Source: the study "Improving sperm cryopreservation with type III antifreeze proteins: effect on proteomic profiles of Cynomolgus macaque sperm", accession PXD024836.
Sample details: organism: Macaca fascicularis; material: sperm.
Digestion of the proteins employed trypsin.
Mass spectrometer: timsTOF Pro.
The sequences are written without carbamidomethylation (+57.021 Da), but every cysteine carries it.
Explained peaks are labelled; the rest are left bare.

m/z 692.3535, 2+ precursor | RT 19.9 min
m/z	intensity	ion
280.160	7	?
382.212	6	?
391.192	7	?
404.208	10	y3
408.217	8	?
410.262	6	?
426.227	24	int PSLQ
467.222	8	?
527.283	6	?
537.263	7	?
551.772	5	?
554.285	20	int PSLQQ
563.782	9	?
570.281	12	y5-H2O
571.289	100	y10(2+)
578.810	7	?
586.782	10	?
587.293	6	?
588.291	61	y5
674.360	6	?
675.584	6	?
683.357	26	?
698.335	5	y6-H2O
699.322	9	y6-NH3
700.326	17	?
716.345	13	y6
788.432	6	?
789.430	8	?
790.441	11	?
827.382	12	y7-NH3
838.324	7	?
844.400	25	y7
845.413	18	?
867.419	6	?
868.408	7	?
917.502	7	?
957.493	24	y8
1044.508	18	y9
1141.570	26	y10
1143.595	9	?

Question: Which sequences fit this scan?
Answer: ELPSLQQPSEQK - 99%

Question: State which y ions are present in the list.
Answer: y3, y5, y6, y7, y8, y9 and y10.

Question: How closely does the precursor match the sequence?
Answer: Taking 692.3594 as the calculated m/z, the error equals -8.5 ppm.